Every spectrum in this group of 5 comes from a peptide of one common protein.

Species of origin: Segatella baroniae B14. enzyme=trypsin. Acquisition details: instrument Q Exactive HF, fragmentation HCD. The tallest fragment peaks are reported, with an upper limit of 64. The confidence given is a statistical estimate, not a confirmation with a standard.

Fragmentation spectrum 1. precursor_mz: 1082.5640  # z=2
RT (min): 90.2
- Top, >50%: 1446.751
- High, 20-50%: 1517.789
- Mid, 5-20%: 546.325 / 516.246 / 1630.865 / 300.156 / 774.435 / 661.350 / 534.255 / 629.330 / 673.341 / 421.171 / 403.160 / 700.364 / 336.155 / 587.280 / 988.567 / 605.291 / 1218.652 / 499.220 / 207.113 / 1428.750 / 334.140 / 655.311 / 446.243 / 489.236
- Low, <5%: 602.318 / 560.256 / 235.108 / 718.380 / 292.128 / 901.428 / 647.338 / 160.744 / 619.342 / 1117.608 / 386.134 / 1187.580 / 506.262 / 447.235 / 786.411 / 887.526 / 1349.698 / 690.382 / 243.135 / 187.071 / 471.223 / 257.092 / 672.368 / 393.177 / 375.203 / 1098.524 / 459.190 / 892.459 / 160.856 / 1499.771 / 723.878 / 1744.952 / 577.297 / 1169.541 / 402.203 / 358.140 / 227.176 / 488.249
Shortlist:
1. SFGELLAPMTETIIDGSAALK [secure]
What each peak is: y_14 1446.75, y_15 1517.79, y_6 546.33, b_5-H2O 516.25, y_16 1630.87, internal GEL 300.16, y_8 774.44, y_7 661.35, b_5 534.26, b_6-H2O 629.33, b_4 421.17, b_4-H2O 403.16, b_7-H2O 700.36, y_10 988.57, y_12 1218.65, a_2 207.11, y_14-H2O 1428.75, internal FGE 334.14, b_2 235.11, b_7 718.38, b_3 292.13, b_6 647.34, a_6 619.34, y_11 1117.61, a_5 506.26, y_9 887.53, y_13 1349.70, a_7 690.38, internal EL 243.14, internal GE 187.07, a_4 393.18, internal PMTE 459.19, y_15-H2O 1499.77, y_14 2+ 723.88, internal LL 227.18

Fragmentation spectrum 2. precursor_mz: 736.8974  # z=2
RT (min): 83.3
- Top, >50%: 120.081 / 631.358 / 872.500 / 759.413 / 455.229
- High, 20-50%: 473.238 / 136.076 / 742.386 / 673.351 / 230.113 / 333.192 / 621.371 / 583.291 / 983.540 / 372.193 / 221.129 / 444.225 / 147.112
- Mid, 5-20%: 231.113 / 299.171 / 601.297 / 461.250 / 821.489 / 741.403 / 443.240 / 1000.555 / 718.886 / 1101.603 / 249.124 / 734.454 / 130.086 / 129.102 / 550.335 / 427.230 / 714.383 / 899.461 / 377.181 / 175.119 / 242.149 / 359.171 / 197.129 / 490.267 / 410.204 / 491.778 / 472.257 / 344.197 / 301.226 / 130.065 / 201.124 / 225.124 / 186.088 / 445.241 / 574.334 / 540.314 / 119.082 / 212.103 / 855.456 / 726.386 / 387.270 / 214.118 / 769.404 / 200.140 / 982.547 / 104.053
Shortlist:
1. (pyro)-QIFTQIQGLQWK [secure]
What each peak is: imm. F 120.08, y_5 631.36, y_7 872.50, y_6 759.41, b_4-H2O 455.23, b_4 473.24, y_6-NH3 742.39, internal TQ 230.11, y_2 333.19, b_5-H2O 583.29, y_8-NH3 983.54, b_3 372.19, internal FT-CO 221.13, y_3-NH3 444.23, y_1 147.11, internal FT-H2O 231.11, internal IQG 299.17, b_5 601.30, y_3 461.25, y_3-H2O 443.24, y_8 1000.56, y_9 1101.60, internal FT 249.12, y_1-NH3 130.09, y_1-H2O 129.10, internal QIQG 427.23, b_6 714.38, b_8 899.46, internal FTQ 377.18, internal QI 242.15, internal FTQ-H2O 359.17, a_2 197.13, internal IFTQ 490.27, a_3 344.20, b_2 225.12, internal QG 186.09, a_4 445.24, y_4 574.33, internal TQ-H2O 212.10

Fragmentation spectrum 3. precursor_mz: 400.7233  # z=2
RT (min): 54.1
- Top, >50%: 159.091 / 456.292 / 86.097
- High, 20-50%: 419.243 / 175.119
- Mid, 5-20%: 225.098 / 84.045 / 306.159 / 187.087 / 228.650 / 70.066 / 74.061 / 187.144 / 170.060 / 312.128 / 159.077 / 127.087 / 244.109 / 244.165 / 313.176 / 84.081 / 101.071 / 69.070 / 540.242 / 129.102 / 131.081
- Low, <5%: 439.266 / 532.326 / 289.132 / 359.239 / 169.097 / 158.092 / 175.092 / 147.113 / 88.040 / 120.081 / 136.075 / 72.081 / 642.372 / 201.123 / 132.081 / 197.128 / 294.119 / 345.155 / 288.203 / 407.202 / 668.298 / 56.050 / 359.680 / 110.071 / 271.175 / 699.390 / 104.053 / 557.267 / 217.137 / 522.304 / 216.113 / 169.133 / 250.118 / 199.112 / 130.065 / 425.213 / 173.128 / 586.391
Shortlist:
1. TGWPALR [secure]
What each peak is: imm. W 159.09, y_4 456.29, imm. L/I 86.10, y_1 175.12, y_4 2+ 228.65, imm. P 70.07, a_1 74.06, b_2 159.08, internal GW 244.11, y_5-NH3 2+ 313.18, a_2 131.08, y_4-NH3 439.27, y_3 359.24, internal PA 169.10, y_1-NH3 158.09, y_5 642.37, b_3 345.16, y_2 288.20, y_2-NH3 271.18, y_6 699.39, internal GW-CO 216.11

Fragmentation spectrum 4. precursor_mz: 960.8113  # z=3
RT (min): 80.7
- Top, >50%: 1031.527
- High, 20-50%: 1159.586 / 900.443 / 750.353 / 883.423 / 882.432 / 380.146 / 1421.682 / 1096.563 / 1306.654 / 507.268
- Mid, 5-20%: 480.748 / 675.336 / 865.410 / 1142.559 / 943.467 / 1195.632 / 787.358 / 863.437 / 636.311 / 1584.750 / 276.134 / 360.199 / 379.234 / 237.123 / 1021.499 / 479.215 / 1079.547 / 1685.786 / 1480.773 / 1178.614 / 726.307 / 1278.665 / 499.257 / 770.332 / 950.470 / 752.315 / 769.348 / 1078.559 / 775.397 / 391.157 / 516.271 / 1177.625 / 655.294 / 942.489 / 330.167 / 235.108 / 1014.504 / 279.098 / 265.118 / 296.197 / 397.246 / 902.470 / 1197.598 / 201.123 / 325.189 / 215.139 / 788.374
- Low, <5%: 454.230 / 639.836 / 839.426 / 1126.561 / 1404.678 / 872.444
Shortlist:
1. TLGTANNDLPVVTYDFQAPLNEFGQR [secure]
What each peak is: y_9 1031.53, y_10 1159.59, b_9 900.44, y_6 750.35, b_9-NH3 883.42, b_9-H2O 882.43, internal TYD 380.15, y_12 1421.68, b_11 1096.56, y_11 1306.65, y_4 507.27, y_8 2+ 480.75, internal PVVTYD 675.34, y_10-NH3 1142.56, y_8-NH3 943.47, b_12 1195.63, b_8 787.36, y_7 863.44, y_5 636.31, y_13 1584.75, internal FQ 276.13, y_3 360.20, internal TY-CO 237.12, internal VTYD 479.22, b_11-NH3 1079.55, y_14 1685.79, b_12-NH3 1178.61, b_13-H2O 1278.67, b_8-NH3 770.33, b_8-H2O 769.35, b_11-H2O 1078.56, y_9 2+ 516.27, b_12-H2O 1177.63, y_9-NH3 1014.50, internal YD 279.10, internal TY 265.12, internal PVV 296.20, internal PVVT 397.25, internal VT 201.12, internal PLN 325.19, b_2 215.14, internal PLNE 454.23, a_9 872.44

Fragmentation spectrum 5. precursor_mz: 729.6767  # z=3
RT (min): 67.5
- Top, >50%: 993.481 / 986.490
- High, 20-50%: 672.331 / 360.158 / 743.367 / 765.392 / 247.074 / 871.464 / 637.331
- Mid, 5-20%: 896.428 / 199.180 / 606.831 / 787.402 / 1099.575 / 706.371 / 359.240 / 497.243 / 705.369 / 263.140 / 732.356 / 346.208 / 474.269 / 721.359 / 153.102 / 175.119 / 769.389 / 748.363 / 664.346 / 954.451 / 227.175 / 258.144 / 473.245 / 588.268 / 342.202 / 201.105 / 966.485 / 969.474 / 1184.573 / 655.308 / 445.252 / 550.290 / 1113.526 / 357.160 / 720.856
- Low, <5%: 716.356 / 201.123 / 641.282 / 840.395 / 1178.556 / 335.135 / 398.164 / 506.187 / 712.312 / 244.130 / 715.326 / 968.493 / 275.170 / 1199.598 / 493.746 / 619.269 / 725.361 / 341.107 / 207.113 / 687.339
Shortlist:
1. LIEDNFYNGQPMQYDIAR [secure]
What each peak is: y_8 993.48, y_6 765.39, y_5 637.33, y_7 896.43, a_2 199.18, y_3 359.24, y_8 2+ 497.24, b_6 732.36, y_4 474.27, y_1 175.12, y_6-NH3 748.36, b_2 227.18, internal QPM 357.16, y_10 1178.56, internal YNG 335.14, internal EDNF 506.19, b_6-NH3 715.33

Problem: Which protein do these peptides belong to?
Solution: Beta-galactosidase (PBR_1041, D8DSW0).

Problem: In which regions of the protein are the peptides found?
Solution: QIFTQIQGLQWK (153-164), TGWPALR (205-211), TLGTANNDLPVVTYDFQAPLNEFGQR (339-364), SFGELLAPMTETIIDGSAALK (380-400), LIEDNFYNGQPMQYDIAR (635-652).

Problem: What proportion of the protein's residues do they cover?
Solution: Residue count: 84 covered of 696 total (12%).